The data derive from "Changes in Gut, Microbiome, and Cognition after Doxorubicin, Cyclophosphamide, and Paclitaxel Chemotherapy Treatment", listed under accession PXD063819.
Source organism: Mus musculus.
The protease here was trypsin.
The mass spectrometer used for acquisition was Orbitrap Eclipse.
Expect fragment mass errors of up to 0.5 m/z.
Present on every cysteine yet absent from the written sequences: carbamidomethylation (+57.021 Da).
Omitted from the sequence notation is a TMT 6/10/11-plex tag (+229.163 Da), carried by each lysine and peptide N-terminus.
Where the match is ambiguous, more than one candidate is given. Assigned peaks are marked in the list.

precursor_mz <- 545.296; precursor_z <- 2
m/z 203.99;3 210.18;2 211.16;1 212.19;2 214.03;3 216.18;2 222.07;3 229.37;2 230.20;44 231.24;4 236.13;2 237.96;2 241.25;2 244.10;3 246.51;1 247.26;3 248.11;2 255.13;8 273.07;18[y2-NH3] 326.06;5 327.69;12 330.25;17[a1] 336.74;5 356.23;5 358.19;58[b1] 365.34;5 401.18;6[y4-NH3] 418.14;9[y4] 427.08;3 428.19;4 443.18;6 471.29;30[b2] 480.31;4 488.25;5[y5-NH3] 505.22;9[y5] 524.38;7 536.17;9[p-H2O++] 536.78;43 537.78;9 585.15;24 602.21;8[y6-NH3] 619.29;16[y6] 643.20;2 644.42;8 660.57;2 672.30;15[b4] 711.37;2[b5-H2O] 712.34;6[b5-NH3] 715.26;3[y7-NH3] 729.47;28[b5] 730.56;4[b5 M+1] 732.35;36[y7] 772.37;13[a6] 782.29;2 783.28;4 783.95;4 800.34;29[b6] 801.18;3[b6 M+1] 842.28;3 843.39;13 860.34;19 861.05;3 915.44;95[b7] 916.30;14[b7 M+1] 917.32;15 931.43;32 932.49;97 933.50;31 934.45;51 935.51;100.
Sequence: QLNSGADR
Estimated probability: 0.99
PTMs: only the fixed ones; Formula: C41[13C]4H77N14[15N]O16; Monoisotopic mass: 1088.5777 Da; Bonds covered: 7 of 7; Protein match: Calcium-activated chloride channel regulator 1 (Clca1, Q9D7Z6); Position in protein: 362-369